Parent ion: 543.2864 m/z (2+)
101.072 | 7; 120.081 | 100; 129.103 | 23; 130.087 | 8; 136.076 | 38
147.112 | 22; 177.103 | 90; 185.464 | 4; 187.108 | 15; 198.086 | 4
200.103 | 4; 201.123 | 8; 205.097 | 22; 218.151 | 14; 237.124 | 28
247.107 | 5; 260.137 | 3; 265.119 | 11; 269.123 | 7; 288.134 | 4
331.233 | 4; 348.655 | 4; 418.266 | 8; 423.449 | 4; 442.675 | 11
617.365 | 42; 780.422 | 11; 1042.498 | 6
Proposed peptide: GFTYAQSLAK [high]
Modified residues: none
Chemical formula: C50H76N12O15
Monoisotopic mass: 1084.5553 Da
Share of listed intensity explained: 89%
Backbone bonds with an ion: 7 of 9
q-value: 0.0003
Protein match: TIGR02185 family protein (HMPREF9195_00189, A0AA87THG7)
Location: 153-162
Precursor neutral mass: 1084.558 Da
Stretches of unproven order: G1-F2, A5-Q6
Fragment matches: 120.08: F immonium, 177.10: a2, 617.37: y6, 136.08: Y immonium, 237.12: TY-CO internal, 129.10: y1-H2O, 147.11: y1, 205.10: b2, 218.15: y2, 265.12: TY internal, 780.42: y7, 130.09: y1-NH3, 418.27: y4, 201.12: y2-NH3, 101.07: Q immonium, 247.11: TY-H2O internal, 200.10: AQ internal, 331.23: y3, 288.13: b3-H2O

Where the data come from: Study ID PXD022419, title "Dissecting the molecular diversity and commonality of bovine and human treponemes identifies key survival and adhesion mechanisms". Recorded for this sample: material: cell pellet. The peptides come from proteins digested with trypsin. Acquisition instrument: Q Exactive.